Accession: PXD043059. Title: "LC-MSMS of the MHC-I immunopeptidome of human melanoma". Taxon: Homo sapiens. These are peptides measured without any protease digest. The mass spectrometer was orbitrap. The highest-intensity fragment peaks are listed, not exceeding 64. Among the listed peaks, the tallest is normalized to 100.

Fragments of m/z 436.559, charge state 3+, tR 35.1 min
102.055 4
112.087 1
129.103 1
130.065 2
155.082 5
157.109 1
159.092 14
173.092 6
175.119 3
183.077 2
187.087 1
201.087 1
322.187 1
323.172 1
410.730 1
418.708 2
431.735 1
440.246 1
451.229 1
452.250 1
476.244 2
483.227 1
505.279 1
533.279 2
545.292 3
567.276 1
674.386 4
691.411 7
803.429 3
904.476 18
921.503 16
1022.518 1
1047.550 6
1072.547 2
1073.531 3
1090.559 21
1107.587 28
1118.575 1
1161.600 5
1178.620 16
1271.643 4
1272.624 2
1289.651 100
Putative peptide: EAWTEGRRFR
Probability: 0.99
Other contenders: none
PTMs: none | Chemical formula: C57H86N20O16 | Explained intensity: 53% | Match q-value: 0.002 | From protein: Translation initiation factor eIF2B subunit delta (EIF2B4, Q9UI10) | Organism: Homo sapiens
Fragment ions:
102.055 4 a1
112.087 1 imm(R-NH3)
129.103 1 unknown
130.065 2 unknown
155.082 5 unknown
157.109 1 y1-H2O
159.092 14 imm(W)
173.092 6 a2
175.119 3 y1
183.077 2 b2-H2O
187.087 1 unknown
201.087 1 b2
322.187 1 y2
323.172 1 unknown
410.730 1 y6(2+)
418.708 2 unknown
431.735 1 unknown
440.246 1 unknown
451.229 1 unknown
452.250 1 y7-H2O(2+)
476.244 2 unknown
483.227 1 unknown
505.279 1 unknown
533.279 2 unknown
545.292 3 y8-H2O(2+)
567.276 1 b9(2+)
674.386 4 y5-NH3
691.411 7 y5
803.429 3 y6-NH3
904.476 18 y7-NH3
921.503 16 y7
1022.518 1 unknown
1047.550 6 unknown
1072.547 2 unknown
1073.531 3 unknown
1090.559 21 y8-NH3
1107.587 28 y8
1118.575 1 unknown
1161.600 5 y9-NH3
1178.620 16 y9
1271.643 4 unknown
1272.624 2 unknown
1289.651 100 unknown